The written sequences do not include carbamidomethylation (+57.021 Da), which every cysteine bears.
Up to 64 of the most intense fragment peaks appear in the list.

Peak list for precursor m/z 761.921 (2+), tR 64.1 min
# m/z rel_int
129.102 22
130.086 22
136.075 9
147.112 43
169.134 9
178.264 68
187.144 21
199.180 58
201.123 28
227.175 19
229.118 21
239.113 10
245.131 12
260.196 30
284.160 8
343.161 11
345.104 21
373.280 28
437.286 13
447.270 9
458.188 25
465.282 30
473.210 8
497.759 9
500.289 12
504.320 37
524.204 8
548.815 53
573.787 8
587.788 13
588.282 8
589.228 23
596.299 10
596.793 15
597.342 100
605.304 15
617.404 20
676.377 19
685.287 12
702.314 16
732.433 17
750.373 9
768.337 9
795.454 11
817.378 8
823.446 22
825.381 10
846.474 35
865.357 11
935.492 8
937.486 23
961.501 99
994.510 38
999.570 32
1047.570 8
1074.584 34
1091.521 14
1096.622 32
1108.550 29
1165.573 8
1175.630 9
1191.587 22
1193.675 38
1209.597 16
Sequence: DLTPPPETEVALIK, 0.99
PTMs: none
Elemental formula: C69H115N15O23
Cleavages seen: 8 of 13
Precursor neutral mass: 1521.827 Da
Residues whose order the peaks leave open: D1-L2, P6-E7, T8-A11
Annotated peaks: {"y11^2": 597.342, "y10^2": 548.815, "y1": 147.112, "y11": 1193.675, "y9": 999.570, "y10": 1096.622, "y2": 260.196, "y3": 373.280, "a2": 201.123, "y1-NH3": 130.086, "y1-H2O": 129.102, "b2": 229.118, "y9^2": 500.289, "b7": 750.373}
Looks chimeric with: IITHPNFNGNTLDNDIMLIK/3 at m/z 761.73, with b2 227.175, b4 465.282, y4 504.320, y5 617.404, b6 676.377, y6 732.433, b7 823.446, y7 846.474, b8 937.486, y8 961.501, b9 994.510, y9 1074.584, b10 1108.550, y10 1175.630, b11 1209.597

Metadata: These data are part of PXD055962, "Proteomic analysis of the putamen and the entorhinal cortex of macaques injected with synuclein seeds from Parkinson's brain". Experimental condition: organism: Papio (baboon). Protein digestion was performed with trypsin. Note that the data were acquired on Orbitrap Fusion Lumos with HCD fragmentation.